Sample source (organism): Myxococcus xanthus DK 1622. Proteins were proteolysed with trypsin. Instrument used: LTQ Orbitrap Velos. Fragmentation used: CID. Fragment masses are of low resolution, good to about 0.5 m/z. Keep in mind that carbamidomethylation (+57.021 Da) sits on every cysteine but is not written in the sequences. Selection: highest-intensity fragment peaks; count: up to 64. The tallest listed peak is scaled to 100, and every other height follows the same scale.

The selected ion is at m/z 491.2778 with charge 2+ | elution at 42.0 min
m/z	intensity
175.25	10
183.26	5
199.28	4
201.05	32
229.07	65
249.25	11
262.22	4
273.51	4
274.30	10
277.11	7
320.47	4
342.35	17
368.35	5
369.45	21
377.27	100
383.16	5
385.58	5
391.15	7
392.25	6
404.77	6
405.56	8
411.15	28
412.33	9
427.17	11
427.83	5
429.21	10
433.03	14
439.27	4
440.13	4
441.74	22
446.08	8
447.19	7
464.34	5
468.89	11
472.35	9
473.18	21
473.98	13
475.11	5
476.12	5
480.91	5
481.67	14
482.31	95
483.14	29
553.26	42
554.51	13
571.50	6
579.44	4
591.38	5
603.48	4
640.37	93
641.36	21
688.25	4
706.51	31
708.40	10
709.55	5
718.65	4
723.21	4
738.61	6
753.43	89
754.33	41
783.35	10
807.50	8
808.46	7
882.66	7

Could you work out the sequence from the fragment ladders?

Neutral precursor mass: 980.541 Da, from m/z 491.2778 at charge 2+.

The y ions, taken from the C-terminus, build up from water plus a proton (19.018):
y1 175.25: +156.23 = R
y2 274.30: +99.05 = V
y3 411.15: +136.85 = H
y5 553.26: +142.11 = tentatively A + A
y6 640.37: +87.11 = S
y7 753.43: +113.06 = L/I
What is left from the last y ion to MH+: 228.12 = a gap that could be D + L/I, or E + V, or M + P, or N + N

From the N-terminus, the b series, with one proton (1.007) as its origin:
b2 229.07: +228.06 = a gap that could be D + L/I, or E + V, or M + P, or N + N
b4 429.21: +200.14 = a gap that could be A + E, or L/I + S, or T + V
b 708.40: +279.19 = unidentified residues
b 807.50: +99.10 = V
From the end of the b ladder to the whole peptide (MH+, less water): 156.04 = R

That gives {228.06}LS{142.11}HVR; these steps do not settle the rest. L stands for leucine or isoleucine, which have the same mass.

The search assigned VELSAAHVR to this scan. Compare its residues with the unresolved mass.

- VE: calculated 228.111, observed 228.06
- AA: calculated 142.074, observed 142.11
The peptide's calculated mass is 980.540 Da.

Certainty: almost certain, 99%
What each peak is:
mz,ion
175.25,y1
201.05,a2
229.07,b2
274.30,y2
377.27,y7^2
411.15,y3
412.33,y3+i
429.21,b4
441.74,y8^2
553.26,y5
640.37,y6
641.36,y6+i
708.40,b7
709.55,b7+i
753.43,y7
754.33,y7+i
807.50,b8